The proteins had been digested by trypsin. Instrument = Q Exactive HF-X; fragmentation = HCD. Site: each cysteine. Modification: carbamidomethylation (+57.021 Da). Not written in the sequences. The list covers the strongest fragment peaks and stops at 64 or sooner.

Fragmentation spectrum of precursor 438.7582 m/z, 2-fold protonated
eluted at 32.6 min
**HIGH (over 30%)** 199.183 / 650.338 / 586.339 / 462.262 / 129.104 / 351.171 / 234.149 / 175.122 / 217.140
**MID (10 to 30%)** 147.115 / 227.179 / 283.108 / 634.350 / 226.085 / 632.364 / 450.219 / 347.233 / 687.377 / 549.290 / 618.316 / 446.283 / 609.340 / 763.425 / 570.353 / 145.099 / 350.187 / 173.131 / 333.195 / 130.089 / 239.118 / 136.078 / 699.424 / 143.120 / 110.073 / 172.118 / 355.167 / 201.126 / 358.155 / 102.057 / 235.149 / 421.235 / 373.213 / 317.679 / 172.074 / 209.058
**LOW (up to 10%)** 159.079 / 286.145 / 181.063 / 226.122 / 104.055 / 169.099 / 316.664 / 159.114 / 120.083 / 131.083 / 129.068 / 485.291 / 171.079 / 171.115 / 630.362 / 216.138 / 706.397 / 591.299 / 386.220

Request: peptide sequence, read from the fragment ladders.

Precursor m/z = 438.7582, charge = 2+, neutral mass = 875.502 Da.

y-ion ladder, read starting at the C-terminus, from H2O plus a proton (19.018):
y1 175.122: +156.104 = R
y3 450.219: +275.097 = a gap that could be M(+15.99) + Q
y4 549.290: +99.071 = V
y5 650.338: +101.048 = T
y6 763.425: +113.087 = L/I
From the last y ion to the intact peptide (MH+): 113.08 = L/I

These steps get as far as LLTV{275.097}R, leaving the gaps open. Mass does not tell L from I, so L stands for either.

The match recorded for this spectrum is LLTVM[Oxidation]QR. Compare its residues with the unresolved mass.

- M[Oxidation]Q: calculated 275.094, observed 275.097
The peptide's calculated mass is 875.490 Da.

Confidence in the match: very strong, 99%
Fragment assignments: 175.12 [y1], 450.22 [y3], 549.29 [y4], 650.34 [y5], 763.43 [y6], 227.18 [b2], 386.22 [y3-CH4SO], 485.29 [y4-CH4SO], 586.34 [y5-CH4SO], 316.66 [y5-H2O^2], 699.42 [y6-CH4SO], 373.21 [y6-H2O^2], 199.18 [a2], 104.06 [Imm-M]